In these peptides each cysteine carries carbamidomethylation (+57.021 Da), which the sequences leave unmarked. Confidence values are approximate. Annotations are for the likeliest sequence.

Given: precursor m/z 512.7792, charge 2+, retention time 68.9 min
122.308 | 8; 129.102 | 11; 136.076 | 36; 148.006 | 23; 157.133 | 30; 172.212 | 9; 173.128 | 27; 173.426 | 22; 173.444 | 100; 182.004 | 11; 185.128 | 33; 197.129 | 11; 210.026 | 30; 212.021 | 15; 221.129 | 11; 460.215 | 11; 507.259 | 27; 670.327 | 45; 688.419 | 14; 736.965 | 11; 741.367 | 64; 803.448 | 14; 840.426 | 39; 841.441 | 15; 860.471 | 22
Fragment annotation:
| m/z | ion |
|---|---|
| 741.37 | y6 |
| 670.33 | y5 |
| 840.43 | y7 |
| 136.08 | imm(Y) |
| 185.13 | b2 |
| 157.13 | a2 |
| 507.26 | y4 |
| 129.10 | y1-H2O |
Rank 1: LAVAYSCLK, probability 99%
Modifications: only the fixed ones
Calculated mass: 1023.5423 Da
Intensity explained: 45%
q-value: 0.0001
From protein: Dynein axonemal intermediate chain 2 (Dnai2, A2AC93)
Organism: Mus musculus
Observed mass: 1023.544 Da

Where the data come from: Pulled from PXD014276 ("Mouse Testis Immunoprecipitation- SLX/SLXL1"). Source species: Mus musculus. Experimental condition: material: testis lysate; treatment: SLX/SLXL1 antibody immunoprecipitation. Digestion enzyme: trypsin. Note that fragmentation was by HCD.